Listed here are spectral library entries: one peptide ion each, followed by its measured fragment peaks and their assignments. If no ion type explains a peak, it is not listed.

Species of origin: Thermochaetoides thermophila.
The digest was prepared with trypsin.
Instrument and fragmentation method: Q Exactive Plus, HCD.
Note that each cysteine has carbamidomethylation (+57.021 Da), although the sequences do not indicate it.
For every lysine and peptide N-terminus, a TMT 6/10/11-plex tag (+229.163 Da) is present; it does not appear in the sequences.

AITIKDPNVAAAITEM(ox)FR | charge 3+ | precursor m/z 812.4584
120.080: 5 F immonium
175.118: 6 y1
230.170: 27 intact tag
301.206: 6 b1
414.289: 3 b2
493.342: 4 b5^2
550.856: 87 b6^2
656.402: 10 b8^2
705.937: 9 b9^2
741.456: 7 b10^2
776.979: 8 b11^2
791.128: 100 precursor-CH4SO^3
869.036: 4 b13^2
890.469: 4 y8-CH4SO
919.559: 3 b14^2
961.511: 8 y9-CH4SO
1025.507: 5 y9
1060.569: 3 y10-CH4SO
1271.671: 28 y12-CH4SO
1335.670: 14 y12
Est. probability: 0.99

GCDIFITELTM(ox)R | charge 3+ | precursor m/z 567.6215
120.080: 60 F immonium
175.118: 6 y1
187.143: 3 internal IT-CO
197.128: 4 internal IT-H2O
203.102: 5 internal TE-CO
213.086: 2 internal TE-H2O
215.138: 4 internal IT
230.169: 9 intact tag
231.097: 6 internal TE
258.155: 2 y2-CH4SO
359.203: 8 y3-CH4SO
423.200: 12 y3
447.221: 4 b2
472.286: 17 y4-CH4SO
536.284: 17 y4
562.248: 100 b3
601.330: 20 y5-CH4SO
647.336: 5 a4
665.327: 18 y5
675.332: 91 b4
702.377: 62 y6-CH4SO
766.375: 42 y6
794.406: 14 a5
815.460: 22 y7-CH4SO
822.400: 82 b5
879.458: 12 y7
935.485: 10 b6
962.529: 8 y8-CH4SO
1018.522: 2 b7-H2O
1026.518: 5 y8
Est. probability: 0.99

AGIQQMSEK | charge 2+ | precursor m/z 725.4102
230.170: 100 intact tag
273.212: 16 a1
301.206: 24 b1
358.228: 31 b2
376.275: 43 y1
443.317: 25 a3
471.311: 35 b3
505.318: 14 y2
571.376: 5 a4
592.350: 34 y3
599.371: 33 b4
699.434: 7 a5
716.892: 29 precursor-NH3^2
723.391: 35 y4
727.428: 27 b5
830.475: 6 a6
833.443: 4 y5-H2O
834.427: 6 y5-NH3
851.450: 26 y5
858.470: 19 b6
945.503: 12 b7
961.498: 5 y6-H2O
962.476: 10 y6-NH3
979.506: 37 y6
1046.548: 6 a8
1074.548: 19 b8
1149.611: 34 y8
Est. probability: 0.99

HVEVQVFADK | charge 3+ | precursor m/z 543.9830
120.081: 33 F immonium
191.118: 8 internal FA-CO
200.139: 4 internal VQ-CO
211.108: 3 internal VE-H2O
219.113: 5 internal FA
219.149: 5 internal VF-CO
228.134: 11 internal VQ
229.118: 2 internal VE
230.170: 16 intact tag
233.652: 3 b2^2
247.144: 3 internal VF
298.173: 39 b3^2
347.707: 32 b4^2
355.207: 3 y4^2
367.228: 22 b1
376.275: 52 y1
402.732: 3 b5-H2O^2
403.224: 3 b5-NH3^2
411.736: 82 b5^2
452.758: 2 b6-NH3^2
459.765: 2 y6-H2O^2
461.271: 13 b6^2
466.297: 20 b2
491.302: 66 y2
562.339: 100 y3
567.344: 4 a3
595.339: 78 b3
666.414: 7 a4
676.398: 2 b4-H2O
694.408: 66 b4
709.407: 97 y4
794.472: 5 a5
808.477: 28 y5
822.467: 57 b5
893.539: 3 a6
904.510: 2 b6-NH3
919.509: 4 y6-NH3
921.535: 15 b6
936.536: 3 y6
Est. probability: 0.99

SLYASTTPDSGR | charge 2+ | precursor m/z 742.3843
158.092: 5 y1-NH3
175.118: 15 y1
213.086: 4 internal PD
230.170: 36 intact tag
232.140: 5 y2
289.206: 8 a1
300.154: 7 internal TTP
302.145: 4 y3-NH3
317.201: 26 b1
319.171: 100 y3
402.290: 12 a2
430.285: 30 b2
514.223: 14 y5-NH3
531.251: 15 y5
565.353: 7 a3
593.348: 28 b3
632.296: 6 y6
664.386: 24 b4
733.377: 20 precursor-H2O^2
751.418: 19 b5
820.378: 19 y8
834.453: 10 b6-H2O
852.464: 20 b6
891.414: 29 y9
925.519: 5 a7
935.503: 13 b7-H2O
953.510: 33 b7
1054.478: 35 y10
1165.592: 45 b9
1167.564: 18 y11
1309.632: 5 b11
Est. probability: 0.99